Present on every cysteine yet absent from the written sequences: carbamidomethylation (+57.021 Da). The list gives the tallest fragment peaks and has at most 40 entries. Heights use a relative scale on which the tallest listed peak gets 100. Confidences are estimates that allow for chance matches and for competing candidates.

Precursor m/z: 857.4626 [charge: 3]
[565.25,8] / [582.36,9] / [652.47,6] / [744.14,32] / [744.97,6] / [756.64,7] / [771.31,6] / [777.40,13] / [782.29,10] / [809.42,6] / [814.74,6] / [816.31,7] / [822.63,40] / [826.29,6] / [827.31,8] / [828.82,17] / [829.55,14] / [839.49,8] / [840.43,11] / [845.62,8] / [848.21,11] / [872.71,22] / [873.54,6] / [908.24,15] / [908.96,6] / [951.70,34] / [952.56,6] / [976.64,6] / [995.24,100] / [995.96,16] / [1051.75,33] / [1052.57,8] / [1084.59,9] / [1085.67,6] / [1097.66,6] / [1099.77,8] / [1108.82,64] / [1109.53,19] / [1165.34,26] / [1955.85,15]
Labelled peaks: 744.14 (y13 2+), 828.82 (y15 2+ +GI), 872.71 (y16 2+ +S), 908.24 (y17 2+ +A), 951.70 (y18 2+ +S), 995.24 (y19 2+ +S), 1051.75 (y20 2+ +L), 1108.82 (y21 2+ +N), 1165.34 (y22 2+ +I), 777.40 (y22 3+), 814.74 (y23 3+ +I), 582.36 (b6), 756.64 (b8 +SS), 827.31 (b9 +A), 1084.59 (b12 +SGI), 1099.77 (y21-H2O 2+), 565.25 (b6-NH3), 652.47 (b7-NH3), 809.42 (b9-H2O), 1085.67 (b12 M+1)
Proposed peptide: GAIINLSSASGIHPTPLLTVYSACK (high)
Calculated mass: 2569.3574 Da; Error: +3.3 ppm; Share of listed intensity explained: 67%; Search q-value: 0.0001; Residues whose order the peaks leave open: G1-A2, G11-I12, H13-K25

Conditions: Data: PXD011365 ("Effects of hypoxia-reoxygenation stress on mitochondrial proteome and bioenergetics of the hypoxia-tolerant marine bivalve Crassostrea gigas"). Sample origin: Magallana gigas. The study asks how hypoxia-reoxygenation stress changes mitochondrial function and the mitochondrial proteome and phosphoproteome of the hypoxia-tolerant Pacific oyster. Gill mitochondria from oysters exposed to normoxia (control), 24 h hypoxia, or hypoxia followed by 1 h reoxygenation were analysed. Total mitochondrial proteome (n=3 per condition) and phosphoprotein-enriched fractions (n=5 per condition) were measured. Sample conditions: material: gill mitochondria; extract: phosphoprotein-enriched mitochondrial proteins. Proteins were digested with trypsin. Fragment masses are of low resolution, good to about 0.5 m/z.